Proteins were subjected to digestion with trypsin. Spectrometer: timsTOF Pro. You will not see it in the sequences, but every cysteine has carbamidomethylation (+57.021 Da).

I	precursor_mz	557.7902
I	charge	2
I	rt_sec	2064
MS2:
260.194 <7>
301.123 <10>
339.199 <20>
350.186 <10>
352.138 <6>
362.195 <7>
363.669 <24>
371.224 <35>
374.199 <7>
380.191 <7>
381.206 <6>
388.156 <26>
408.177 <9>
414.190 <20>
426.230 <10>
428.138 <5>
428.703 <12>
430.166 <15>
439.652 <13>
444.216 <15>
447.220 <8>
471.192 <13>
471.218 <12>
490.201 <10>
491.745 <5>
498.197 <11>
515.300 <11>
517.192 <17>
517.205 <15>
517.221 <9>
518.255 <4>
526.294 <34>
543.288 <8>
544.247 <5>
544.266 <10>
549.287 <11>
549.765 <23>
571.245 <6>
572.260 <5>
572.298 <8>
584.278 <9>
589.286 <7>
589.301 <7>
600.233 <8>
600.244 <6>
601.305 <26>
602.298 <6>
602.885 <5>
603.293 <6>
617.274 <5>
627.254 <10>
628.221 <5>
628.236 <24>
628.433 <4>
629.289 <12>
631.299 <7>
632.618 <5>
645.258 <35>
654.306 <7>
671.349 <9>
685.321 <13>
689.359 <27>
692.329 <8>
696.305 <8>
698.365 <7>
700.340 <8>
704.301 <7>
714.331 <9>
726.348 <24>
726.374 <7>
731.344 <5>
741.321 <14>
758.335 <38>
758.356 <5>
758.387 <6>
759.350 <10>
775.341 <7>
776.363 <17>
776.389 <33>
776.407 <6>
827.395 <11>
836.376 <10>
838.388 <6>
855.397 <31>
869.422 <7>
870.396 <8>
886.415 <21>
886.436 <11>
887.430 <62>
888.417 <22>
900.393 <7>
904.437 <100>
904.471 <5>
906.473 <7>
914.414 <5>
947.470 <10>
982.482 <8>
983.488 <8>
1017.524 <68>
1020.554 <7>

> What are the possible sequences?
PLQSYHELK (firm, 99%)

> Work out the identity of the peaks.
ion	m/z
y2	260.194
b3	339.199
y3-H2O	371.224
int HEL	380.191
int SYH	388.156
b4	426.230
int YHE	430.166
y7-NH3 2+	444.216
y4	526.294
parent-NH3 2+	549.287
b5-NH3	572.260
b5	589.286
y5-H2O	671.349
y5	689.359
b6	726.348
y6-NH3	759.350
y6	776.389
a7	827.395
b7	855.397
y7-H2O	886.436
y7	904.437
y8	1017.524

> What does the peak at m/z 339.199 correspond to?
The peak at m/z 339.199 is the ion b3, which here means the first 3 residues (PLQ), charge 1+.

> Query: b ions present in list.
b3, b4, b5, b6 and b7.

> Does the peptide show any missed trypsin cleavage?
None present.

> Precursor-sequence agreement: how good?
Error in ppm: -14.4 (calculated m/z 557.7982).